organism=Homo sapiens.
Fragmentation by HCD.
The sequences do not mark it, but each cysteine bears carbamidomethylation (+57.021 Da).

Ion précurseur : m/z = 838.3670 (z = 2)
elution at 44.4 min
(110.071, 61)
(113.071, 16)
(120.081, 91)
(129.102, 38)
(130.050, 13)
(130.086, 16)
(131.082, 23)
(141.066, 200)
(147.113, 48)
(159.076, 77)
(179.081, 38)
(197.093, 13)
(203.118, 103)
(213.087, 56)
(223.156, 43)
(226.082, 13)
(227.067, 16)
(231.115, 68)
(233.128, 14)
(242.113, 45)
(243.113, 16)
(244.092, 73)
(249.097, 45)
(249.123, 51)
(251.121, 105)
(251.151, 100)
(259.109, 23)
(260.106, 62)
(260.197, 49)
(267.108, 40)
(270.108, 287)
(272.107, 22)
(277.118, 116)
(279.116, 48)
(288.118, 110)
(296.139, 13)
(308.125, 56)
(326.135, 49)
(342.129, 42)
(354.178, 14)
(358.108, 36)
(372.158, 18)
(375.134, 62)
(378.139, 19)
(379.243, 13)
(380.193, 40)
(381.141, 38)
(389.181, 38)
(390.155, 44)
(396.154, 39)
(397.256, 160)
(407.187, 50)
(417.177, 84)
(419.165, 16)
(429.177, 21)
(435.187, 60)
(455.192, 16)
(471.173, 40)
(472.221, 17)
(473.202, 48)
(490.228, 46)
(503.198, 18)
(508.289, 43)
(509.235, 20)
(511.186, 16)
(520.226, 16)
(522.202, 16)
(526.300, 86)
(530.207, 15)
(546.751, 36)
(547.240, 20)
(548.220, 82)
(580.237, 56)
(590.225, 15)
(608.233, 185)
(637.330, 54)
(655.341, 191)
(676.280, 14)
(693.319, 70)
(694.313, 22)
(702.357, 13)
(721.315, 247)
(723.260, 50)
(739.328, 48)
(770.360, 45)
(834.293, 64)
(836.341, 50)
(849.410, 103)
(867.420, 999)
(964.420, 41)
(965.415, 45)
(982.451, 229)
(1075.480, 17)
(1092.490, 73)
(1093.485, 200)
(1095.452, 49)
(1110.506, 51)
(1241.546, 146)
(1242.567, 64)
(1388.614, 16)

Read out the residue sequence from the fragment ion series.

Neutral precursor mass: 1674.719 Da, from m/z 838.3670 at charge 2+.

y ladder (C-terminus first), start = water + proton (19.018):
y1 147.113: +128.095 = K
y2 260.197: +113.084 = L/I
y3 397.256: +137.059 = H
y4 526.300: +129.044 = E
y5 655.341: +129.041 = E
y6 770.360: +115.019 = D
y7 867.420: +97.060 = P
y8 982.451: +115.031 = D
y9 1110.506: +128.055 = Q
y10 1241.546: +131.040 = M
y11 1388.614: +147.068 = F
From the end of the y ladder to the whole peptide (MH+): 287.11 = a gap consistent with T + W

b ladder (N-terminus first), start = proton (1.007):
b2 159.076: +158.069 = a gap consistent with A + S, or G + T
b3 288.118: +129.042 = E
b4 435.187: +147.069 = F

From these steps alone: <158.069>EFMQDPDEEHLK. I and L are not distinguished.

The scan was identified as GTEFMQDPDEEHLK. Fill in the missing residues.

Gap 158.069 -> GT (158.069)
Total: 1674.720 Da calculated, 1674.719 Da from the precursor.

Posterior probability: 99%
Interpreted peaks: immonium H (110.07); immonium F (120.08); y1-H2O (129.10); y1-NH3 (130.09); a2 (131.08); b2-H2O (141.07); y1 (147.11); b2 (159.08); internal DP (213.09); internal HL-CO (223.16); internal QD (244.09); internal EH-H2O (249.10); internal EF-CO (249.12); internal FM-CO (251.12); internal HL (251.15); internal EF-H2O (259.11); internal MQ (260.11); y2 (260.20); internal EH (267.11); b3-H2O (270.11); internal EF (277.12); internal FM (279.12); b3 (288.12); internal PDE (342.13); internal MQD (375.13); internal EEH-H2O (378.14); y3-H2O (379.24); internal EHL (380.19); internal EEH (396.15); y3 (397.26); b4-H2O (417.18); b4 (435.19); internal PDEE (471.17); y4-H2O (508.29); internal EEHL (509.24); internal FMQD (522.20); y4 (526.30); y9-H2O++ (546.75); y9-NH3++ (547.24); b5-H2O (548.22); internal PDEEH (608.23); y5-H2O (637.33); y5 (655.34); b6-H2O (676.28); internal PDEEHL (721.32); y6 (770.36); y7-H2O (849.41); y7 (867.42); y8-NH3 (965.42); y8 (982.45); y9-H2O (1092.49); y9-NH3 (1093.49); y9 (1110.51); y10 (1241.55); y11 (1388.61)